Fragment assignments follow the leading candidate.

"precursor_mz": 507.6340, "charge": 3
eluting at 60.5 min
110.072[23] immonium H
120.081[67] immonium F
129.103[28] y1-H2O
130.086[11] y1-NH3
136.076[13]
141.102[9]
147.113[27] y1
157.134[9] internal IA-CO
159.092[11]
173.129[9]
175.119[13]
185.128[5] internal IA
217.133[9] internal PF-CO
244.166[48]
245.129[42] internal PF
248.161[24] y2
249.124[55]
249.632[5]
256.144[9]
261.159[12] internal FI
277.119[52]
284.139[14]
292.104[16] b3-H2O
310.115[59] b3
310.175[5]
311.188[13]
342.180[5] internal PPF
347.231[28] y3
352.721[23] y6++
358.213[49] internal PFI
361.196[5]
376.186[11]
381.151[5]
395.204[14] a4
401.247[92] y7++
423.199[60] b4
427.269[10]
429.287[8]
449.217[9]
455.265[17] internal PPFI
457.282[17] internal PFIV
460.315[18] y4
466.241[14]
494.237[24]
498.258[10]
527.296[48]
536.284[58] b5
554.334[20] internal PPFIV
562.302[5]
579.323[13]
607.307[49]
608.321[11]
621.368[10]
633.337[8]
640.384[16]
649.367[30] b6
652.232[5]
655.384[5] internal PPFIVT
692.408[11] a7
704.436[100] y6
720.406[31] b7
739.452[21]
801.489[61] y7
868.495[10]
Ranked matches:
* GDHILIAPPFIVTK	99%
Theoretical neutral mass: 1519.8762 Da
Mass error: +2.6 ppm
Backbone bonds with an ion: 10 of 13
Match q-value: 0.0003
From protein: Aminotransferase (BJF96_g9728, A0AA44W8Z7)
Residues: 395-408
Measured neutral mass: 1519.880 Da

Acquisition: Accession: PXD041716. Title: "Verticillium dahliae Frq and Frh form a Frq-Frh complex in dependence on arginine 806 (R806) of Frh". Sample source (organism): Verticillium dahliae JR2. Sample conditions: strain: JR2; material: mycelium; medium: simulated xylem medium (liquid); time: 2 days. Proteins were subjected to digestion with trypsin. Mass spectrometer: Q Exactive HF. Fragmentation method: HCD.